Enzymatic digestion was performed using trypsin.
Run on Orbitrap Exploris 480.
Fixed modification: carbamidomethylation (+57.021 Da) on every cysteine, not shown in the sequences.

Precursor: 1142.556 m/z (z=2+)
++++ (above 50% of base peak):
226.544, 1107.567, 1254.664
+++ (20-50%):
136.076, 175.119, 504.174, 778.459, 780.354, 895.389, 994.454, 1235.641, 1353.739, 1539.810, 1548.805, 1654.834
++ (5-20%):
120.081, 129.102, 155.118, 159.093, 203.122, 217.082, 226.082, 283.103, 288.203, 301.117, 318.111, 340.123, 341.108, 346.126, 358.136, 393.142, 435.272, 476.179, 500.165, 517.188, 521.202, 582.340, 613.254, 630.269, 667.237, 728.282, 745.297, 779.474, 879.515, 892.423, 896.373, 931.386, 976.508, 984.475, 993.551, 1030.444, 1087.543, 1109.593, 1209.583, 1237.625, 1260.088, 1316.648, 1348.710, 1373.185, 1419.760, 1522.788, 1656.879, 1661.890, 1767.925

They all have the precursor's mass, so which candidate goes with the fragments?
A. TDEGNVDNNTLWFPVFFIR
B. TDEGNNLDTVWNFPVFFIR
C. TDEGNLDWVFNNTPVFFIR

Answer: C

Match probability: 0.99
Peaks accounted for:
mz,ion
120.08,imm F
159.09,imm W
175.12,y1
217.08,b2
288.20,y2
346.13,b3
435.27,y3
500.17,b5-NH3
517.19,b5
582.34,y4
613.25,b6-NH3
630.27,b6
728.28,b7-NH3
745.30,b7
778.46,y6
879.52,y7
931.39,b8
993.55,y8
1030.44,b9
1237.63,y10-NH3
1254.66,y10
1353.74,y11
1522.79,y12-NH3
1539.81,y12
1654.83,y13
1767.93,y14